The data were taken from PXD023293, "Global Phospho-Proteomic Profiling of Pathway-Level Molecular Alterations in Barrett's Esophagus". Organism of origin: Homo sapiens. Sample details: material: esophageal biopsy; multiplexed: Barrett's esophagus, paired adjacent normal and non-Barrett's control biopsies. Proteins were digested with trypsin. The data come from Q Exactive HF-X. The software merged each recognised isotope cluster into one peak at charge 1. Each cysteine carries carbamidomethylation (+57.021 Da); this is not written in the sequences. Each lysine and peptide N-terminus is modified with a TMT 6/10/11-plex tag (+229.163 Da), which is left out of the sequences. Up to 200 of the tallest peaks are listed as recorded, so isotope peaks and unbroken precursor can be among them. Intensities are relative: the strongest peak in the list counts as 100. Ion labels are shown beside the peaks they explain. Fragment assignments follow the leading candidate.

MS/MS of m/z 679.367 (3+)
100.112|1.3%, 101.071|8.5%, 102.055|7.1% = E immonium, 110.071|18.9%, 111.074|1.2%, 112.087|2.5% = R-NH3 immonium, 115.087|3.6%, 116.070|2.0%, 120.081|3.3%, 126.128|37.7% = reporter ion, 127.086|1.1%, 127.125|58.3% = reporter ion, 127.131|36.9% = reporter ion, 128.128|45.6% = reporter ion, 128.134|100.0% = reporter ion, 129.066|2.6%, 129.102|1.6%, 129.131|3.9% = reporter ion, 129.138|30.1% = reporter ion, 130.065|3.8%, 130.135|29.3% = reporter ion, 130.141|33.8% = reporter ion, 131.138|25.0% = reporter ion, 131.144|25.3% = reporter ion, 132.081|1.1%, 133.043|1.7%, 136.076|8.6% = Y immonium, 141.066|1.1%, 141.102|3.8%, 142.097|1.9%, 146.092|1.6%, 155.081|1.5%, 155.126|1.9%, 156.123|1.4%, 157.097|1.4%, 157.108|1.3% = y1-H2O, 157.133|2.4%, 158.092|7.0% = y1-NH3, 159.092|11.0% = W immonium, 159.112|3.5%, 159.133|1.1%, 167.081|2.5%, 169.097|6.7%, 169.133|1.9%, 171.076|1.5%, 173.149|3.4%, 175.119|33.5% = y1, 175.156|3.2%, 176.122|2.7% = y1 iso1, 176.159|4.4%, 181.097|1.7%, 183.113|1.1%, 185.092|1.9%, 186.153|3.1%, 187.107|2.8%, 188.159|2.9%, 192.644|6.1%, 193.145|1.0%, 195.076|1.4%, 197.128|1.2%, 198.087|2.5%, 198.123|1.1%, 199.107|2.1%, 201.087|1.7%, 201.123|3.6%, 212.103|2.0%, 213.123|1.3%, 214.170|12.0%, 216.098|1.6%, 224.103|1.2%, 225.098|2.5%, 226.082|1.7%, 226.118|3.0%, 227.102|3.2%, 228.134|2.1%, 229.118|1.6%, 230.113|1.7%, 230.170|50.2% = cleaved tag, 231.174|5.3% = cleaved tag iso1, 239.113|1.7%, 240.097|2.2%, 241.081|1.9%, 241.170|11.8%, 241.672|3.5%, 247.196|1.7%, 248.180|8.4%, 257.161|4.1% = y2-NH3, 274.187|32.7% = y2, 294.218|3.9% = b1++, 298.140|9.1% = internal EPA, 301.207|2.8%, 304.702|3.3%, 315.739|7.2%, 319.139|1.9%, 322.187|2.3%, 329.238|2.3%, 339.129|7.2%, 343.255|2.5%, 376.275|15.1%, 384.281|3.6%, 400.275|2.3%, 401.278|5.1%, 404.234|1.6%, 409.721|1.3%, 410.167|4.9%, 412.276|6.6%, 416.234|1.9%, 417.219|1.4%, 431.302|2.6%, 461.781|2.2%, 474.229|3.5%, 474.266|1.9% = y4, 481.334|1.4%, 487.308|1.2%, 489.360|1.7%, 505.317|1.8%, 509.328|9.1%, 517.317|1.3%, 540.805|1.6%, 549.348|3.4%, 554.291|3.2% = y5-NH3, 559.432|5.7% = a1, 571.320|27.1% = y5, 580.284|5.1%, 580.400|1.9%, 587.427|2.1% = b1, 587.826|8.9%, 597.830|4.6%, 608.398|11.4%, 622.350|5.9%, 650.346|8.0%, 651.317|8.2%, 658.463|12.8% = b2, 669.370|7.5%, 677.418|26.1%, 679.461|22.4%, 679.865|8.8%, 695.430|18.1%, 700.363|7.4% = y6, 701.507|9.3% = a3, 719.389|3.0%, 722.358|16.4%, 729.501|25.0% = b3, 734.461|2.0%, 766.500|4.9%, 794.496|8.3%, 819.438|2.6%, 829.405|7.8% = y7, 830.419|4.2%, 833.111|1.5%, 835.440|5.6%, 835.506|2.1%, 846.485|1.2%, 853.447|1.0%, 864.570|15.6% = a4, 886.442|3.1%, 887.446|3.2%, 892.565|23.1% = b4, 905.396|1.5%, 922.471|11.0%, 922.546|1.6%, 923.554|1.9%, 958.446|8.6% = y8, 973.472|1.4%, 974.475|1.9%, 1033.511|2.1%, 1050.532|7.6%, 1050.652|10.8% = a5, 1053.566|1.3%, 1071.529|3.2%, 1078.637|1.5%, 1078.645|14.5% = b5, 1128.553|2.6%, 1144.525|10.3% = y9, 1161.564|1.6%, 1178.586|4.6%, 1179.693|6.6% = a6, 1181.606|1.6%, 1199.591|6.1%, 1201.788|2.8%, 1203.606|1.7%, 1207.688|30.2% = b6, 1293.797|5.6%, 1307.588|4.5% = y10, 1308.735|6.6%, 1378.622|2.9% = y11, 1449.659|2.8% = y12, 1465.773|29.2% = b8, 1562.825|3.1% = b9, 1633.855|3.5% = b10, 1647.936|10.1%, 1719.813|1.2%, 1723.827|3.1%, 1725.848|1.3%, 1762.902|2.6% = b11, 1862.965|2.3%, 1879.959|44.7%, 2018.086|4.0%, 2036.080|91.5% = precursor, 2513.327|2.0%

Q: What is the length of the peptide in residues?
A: Length: 13 residues.

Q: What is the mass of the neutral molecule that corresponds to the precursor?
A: Computed: 2035.079 Da. Method: (m/z − 1.00728) × 3.

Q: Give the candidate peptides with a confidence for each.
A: KAAYWEEEPAEVR (very high)

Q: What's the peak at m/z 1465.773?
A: Peak m/z 1465.773 -> b8: the first 8 residues (KAAYWEEE), charge 1+.